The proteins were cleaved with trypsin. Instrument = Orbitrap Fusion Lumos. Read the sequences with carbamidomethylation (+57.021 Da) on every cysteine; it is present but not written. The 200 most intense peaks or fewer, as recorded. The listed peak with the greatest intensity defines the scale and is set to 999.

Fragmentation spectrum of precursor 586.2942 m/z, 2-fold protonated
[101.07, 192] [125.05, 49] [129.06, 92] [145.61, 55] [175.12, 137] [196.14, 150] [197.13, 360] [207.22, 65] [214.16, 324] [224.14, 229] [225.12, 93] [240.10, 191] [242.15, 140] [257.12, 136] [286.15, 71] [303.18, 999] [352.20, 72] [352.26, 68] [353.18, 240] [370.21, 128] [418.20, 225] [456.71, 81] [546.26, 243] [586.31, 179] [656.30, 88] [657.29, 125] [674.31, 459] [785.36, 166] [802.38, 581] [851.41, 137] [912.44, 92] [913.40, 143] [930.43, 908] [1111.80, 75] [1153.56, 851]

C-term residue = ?
It is arginine (R).

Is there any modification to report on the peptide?
No, none.

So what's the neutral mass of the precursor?
1170.574 Da [(m/z − 1.00728) × 2].

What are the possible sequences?
QLQQQQDQR (prob. 99%)

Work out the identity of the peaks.
a_1 (101.07), y_1 (175.12), a_2 (214.16), b_2-H2O (224.14), b_2-NH3 (225.12), b_2 (242.15), int(QQ) (257.12), y_2-NH3 (286.15), y_2 (303.18), b_3-H2O (352.20), b_3-NH3 (353.18), b_3 (370.21), y_3 (418.20), y_7-H2O²⁺ (456.71), y_4 (546.26), y_5-H2O (656.30), y_5-NH3 (657.29), y_5 (674.31), y_6-NH3 (785.36), y_6 (802.38), b_7-H2O (851.41), y_7-H2O (912.44), y_7-NH3 (913.40), y_7 (930.43)

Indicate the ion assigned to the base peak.
m/z 303.18 is y_2: the last 2 residues (QR), charge 1+.

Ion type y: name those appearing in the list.
y1, y2, y3, y4, y5, y6 and y7.

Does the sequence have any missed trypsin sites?
There are none.